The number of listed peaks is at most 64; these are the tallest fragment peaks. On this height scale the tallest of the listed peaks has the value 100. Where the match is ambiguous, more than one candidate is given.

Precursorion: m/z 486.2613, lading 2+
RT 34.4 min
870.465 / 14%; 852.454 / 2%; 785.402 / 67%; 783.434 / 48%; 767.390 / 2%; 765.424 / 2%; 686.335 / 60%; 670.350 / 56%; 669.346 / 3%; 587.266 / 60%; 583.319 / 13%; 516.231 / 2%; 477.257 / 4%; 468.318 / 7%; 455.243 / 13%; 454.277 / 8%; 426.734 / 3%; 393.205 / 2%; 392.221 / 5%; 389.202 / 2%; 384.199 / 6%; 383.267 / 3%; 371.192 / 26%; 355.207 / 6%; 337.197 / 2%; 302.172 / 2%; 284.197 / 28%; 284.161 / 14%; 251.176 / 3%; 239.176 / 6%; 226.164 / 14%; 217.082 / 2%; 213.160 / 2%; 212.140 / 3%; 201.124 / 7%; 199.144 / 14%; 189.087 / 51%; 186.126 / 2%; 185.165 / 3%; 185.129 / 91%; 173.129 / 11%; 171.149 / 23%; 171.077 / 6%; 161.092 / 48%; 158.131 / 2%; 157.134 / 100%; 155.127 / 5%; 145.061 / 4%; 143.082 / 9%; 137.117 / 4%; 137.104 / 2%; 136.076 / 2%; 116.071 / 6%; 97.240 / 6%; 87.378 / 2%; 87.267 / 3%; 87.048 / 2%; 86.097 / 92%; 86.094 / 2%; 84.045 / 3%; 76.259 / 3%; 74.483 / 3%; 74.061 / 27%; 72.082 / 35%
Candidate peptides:
* TSLSEVEAK(+8) - high
Calculated mass: 970.5062 Da
Precursor error: +1.9 ppm
Matched intensity: 49%
Source protein: Stress-induced-phosphoprotein 1 (Stip1, Q9VPN5)
Protein positions: 287-295
Protein's organism: Drosophila melanogaster
Measured neutral mass: 970.508 Da
Assigned peaks: 155.127 y1; 226.164 y2; 355.207 y3; 454.277 y4; 583.319 y5; 670.350 y6; 783.434 y7; 392.221 y7++; 870.465 y8; 189.087 b2; 302.172 b3; 389.202 b4; 137.117 y1-H2O; 337.197 y3-H2O; 765.424 y7-H2O; 852.454 y8-H2O; 426.734 y8-H2O++; 171.077 b2-H2O; 284.161 b3-H2O; 371.192 b4-H2O; 74.061 a1; 161.092 a2; 477.257 precursor-H2O++; 173.129 internal SL-CO; 201.124 internal SL; 217.082 internal SE; 72.082 immonium V; 84.045 immonium E-H2O; 86.097 immonium L/I

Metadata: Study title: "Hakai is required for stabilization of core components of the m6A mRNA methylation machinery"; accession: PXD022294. The sample was obtained from Drosophila melanogaster. Sample conditions: strain: S2R+; material: cells; silac mix: Hakai knockdown (heavy) vs lacZ control knockdown (light), forward. Digestion of the proteins employed trypsin. The spectra come from Q Exactive Plus, and fragmentation was by HCD.